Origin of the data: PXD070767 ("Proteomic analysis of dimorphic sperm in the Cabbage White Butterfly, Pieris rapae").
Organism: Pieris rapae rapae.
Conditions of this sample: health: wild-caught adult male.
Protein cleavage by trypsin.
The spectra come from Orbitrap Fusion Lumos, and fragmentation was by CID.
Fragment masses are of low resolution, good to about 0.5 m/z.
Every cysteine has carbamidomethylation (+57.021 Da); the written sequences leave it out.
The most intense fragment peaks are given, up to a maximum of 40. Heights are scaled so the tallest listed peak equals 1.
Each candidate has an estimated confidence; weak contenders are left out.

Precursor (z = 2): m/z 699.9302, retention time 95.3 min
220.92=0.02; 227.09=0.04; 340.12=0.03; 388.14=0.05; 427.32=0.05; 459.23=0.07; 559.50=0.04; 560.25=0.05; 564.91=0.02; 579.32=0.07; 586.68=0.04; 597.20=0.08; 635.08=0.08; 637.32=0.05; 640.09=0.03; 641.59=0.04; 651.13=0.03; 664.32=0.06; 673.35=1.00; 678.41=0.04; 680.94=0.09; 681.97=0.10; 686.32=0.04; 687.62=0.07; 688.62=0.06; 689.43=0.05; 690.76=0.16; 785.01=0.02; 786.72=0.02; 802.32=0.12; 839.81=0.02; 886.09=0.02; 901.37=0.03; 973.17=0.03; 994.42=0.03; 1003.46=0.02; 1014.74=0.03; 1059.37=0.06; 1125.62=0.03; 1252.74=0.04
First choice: LLLSAVIETAIQK
ID confidence: 99%
Modified residues: none; Share of listed intensity explained: 27%; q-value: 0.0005; Residues whose order the peaks leave open: I7-E8, I11-Q12
Peaks accounted for: [(227.09, "b2"), (340.12, "b3"), (388.14, "y3"), (427.32, "b4"), (459.23, "y4"), (560.25, "y5"), (579.32, "b6-H2O"), (597.20, "b6"), (690.76, "parent-H2O^2"), (802.32, "y7"), (901.37, "y8"), (1252.74, "b12")]